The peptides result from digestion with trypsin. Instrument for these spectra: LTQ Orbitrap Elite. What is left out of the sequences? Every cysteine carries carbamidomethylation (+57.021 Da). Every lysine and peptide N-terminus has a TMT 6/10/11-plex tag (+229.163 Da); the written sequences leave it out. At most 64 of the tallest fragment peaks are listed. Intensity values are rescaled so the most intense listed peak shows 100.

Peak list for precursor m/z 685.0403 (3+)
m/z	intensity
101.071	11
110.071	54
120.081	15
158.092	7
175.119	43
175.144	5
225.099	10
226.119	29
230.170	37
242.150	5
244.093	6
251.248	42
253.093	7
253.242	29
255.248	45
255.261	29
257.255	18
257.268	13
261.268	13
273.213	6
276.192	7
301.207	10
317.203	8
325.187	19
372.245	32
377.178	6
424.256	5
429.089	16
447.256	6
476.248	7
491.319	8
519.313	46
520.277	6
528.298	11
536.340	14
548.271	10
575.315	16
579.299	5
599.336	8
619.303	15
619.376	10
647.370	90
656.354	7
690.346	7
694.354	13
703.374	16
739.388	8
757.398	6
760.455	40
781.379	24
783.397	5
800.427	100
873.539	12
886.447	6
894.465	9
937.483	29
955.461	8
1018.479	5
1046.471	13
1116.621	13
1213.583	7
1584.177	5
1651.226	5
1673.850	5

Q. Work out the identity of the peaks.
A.
y1 +R	175.119
y3 +SD	377.178
y4 +V	476.248
y5 +V	575.315
y6 +Q	703.374
y7 +P	800.427
y8 +H	937.483
b1 +A	301.207
b2 +A	372.245
b3 +F	519.313
b4 +Q	647.370
b5 +L	760.455
b6 +L	873.539
b8 +QD	1116.621
y1-NH3	158.092
y7-NH3	783.397
a1	273.213
a3	491.319
a4	619.376
int. DH-CO	225.099
int. PQ	226.119
int. QL	242.150
int. QD	244.093
int. DH	253.093
int. PQV	325.187
int. PQVV	424.256
Imm-Q	101.071
Imm-H	110.071
Imm-F	120.081
tag ion	230.170

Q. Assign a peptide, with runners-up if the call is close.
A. AAFQLLQDHPQVVSDR
Assignment confidence: secure
Lower-ranked matches: none close

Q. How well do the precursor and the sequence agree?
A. Calculation gives m/z 685.0391, hence an error of +1.7 ppm.